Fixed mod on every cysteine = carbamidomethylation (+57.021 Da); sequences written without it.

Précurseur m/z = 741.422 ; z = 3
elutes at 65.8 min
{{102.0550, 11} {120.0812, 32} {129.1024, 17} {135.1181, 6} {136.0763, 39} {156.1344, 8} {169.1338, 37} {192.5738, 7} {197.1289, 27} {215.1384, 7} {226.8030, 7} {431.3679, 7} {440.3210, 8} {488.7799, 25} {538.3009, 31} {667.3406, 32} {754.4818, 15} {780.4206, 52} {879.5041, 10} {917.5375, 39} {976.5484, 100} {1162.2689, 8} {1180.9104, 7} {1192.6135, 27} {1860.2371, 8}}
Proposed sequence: KVLVLGSGYISEPVLEYLSR
Estimated confidence: 90%
Modifications: none
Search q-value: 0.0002
Organism: Homo sapiens
Measured neutral mass: 2221.244 Da
Order not fixed by the main ion series: K1-V4, L5-G8, S11-E12, Y17-R20
Interpreted peaks:
- 538.30: y4
- 667.34: y5
- 780.42: y6
- 879.50: y7
- 976.55: y8
- 488.78: y8^2
- 1192.61: y10
- 440.32: b4
- 754.48: b8
- 917.54: b9
- 169.13: internal PV-28
- 197.13: internal PV
- 102.06: imm(E)
- 136.08: imm(Y)

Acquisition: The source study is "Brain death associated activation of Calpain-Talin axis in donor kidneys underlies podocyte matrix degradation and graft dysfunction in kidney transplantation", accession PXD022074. Sample source (organism): Homo sapiens. Experimental condition: run type: fraction series; material: kidney cortex biopsy, pooled; fraction: gel slice 08. Proteins were subjected to digestion with trypsin. Data acquired on Q Exactive HF.